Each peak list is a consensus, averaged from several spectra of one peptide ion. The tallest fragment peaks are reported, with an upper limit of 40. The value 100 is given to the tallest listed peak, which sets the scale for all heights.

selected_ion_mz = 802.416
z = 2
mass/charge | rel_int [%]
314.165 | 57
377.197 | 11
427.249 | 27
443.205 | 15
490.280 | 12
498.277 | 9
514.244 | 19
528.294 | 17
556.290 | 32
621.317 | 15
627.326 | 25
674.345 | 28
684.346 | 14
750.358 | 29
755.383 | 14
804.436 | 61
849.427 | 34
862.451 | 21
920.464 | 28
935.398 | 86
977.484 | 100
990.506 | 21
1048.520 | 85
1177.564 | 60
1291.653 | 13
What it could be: {"AELLEAGAVEMLTEK": "high"}
Modifications: none | Calculated monoisotopic mass: 1602.8175 Da | Intensity explained: 67% | Order not fixed by the main ion series: A1-L3, T13-K15
Matched peaks:
314.165	b3
377.197	y3
427.249	b4
490.280	y4
528.294	a5
556.290	b5
621.317	y5
627.326	b6
684.346	b7
750.358	y6
755.383	b8
849.427	y7
920.464	y8
977.484	y9
1048.520	y10
1177.564	y11

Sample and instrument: Origin (species): Zea mays. Acquired with CID fragmentation.